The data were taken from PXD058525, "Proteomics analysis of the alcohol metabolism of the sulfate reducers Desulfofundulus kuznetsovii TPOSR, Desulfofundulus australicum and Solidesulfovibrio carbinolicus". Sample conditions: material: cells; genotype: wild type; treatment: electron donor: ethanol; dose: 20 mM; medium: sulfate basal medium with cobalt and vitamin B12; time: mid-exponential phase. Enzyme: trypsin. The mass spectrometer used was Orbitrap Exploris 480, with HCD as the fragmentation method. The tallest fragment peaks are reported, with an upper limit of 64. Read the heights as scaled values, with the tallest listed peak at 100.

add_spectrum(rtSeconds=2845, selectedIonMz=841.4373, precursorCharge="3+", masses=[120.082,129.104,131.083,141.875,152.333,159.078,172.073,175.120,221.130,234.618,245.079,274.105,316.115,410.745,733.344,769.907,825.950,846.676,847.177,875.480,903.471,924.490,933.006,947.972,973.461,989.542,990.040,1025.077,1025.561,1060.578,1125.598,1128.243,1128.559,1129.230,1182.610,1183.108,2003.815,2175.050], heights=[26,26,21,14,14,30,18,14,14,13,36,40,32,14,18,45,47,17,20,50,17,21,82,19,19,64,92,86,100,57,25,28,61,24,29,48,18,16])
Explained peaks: y1+ +R 175.120 | y7+ 924.490 | y15++ 825.950 | y16++ +V 875.480 | y17++ +D 933.006 | y18++ +L 989.542 | y20++ +AA 1060.578 | y22++ +DE 1182.610 | b2+ +SA 159.078 | b3+ +D 274.105 | a2+ 131.083 | int ADE 316.115 | y18++ isotope 990.040 | y22++ isotope 1183.108
Leading candidate: SADEAALDVLSGLLAGDETSRLYR (confidence 0.90)
Modifications: none
Calculated mass: 2521.2660 Da
Mass error: +9.5 ppm
Matched intensity: 48%
Backbone bonds with an ion: 9 of 23
Source protein: Peptidase M16 (C3Y92_12385, A0A4P6HLB9)
Position in protein: 277-300
Observed mass: 2521.290 Da
Order taken from the database: S1-A2, L10-D17, E18-Y23